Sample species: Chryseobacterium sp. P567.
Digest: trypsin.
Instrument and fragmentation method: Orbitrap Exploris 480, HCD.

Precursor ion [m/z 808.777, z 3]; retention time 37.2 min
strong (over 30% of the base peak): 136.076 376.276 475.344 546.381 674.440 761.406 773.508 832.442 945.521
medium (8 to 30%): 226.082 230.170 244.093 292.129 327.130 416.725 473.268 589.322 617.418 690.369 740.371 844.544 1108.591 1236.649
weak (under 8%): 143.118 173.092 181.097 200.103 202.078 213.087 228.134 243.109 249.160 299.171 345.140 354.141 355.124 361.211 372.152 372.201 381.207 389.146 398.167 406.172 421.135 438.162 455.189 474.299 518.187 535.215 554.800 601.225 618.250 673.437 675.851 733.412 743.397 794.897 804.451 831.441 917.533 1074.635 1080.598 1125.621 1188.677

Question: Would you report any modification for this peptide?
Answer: Yes. To be listed: a TMT 6/10/11-plex tag on the N-terminus and a TMT 6/10/11-plex tag on K19.

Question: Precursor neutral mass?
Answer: 2423.309 Da; that is (m/z − 1.00728) times 3.

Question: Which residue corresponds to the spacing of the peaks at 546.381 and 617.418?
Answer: A gap of 71.037 fits alanine (A), residue mass 71.037.

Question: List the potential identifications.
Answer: (+229.16)-MIDTAAIYQNETAVGAAVK(+229.16)
Confidence in the match: almost certain

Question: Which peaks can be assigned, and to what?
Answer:
ion	m/z
b6	832.44
y5	674.44
b7	945.52
y1	376.28
imm. Y	136.08
y2	475.34
y3	546.38
b5	761.41
y6	773.51
b8	1108.59
y4	617.42
internal YQ	292.13
y7	844.54
b3	589.32
intact tag	230.17
b9	1236.65
internal NET-H2O	327.13
b4	690.37
internal NE	244.09
internal NE-H2O	226.08
a7	917.53
internal QN	243.11
internal YQN	406.17
internal YQNE	535.22
b2	474.30
b1	361.21
internal QNE	372.15
y10	1188.68
a6	804.45
a5	733.41
internal TA	173.09
internal NET	345.14
y9	1074.64
internal AVG	228.13
internal QNE-H2O	354.14
internal GAA	200.10
internal AVGA	299.17
a8	1080.60
b5-H2O	743.40

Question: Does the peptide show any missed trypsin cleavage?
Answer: No, none.

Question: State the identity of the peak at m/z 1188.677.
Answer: m/z 1188.677 = y10; the last 10 residues (NETAVGAAVK), charge 1+.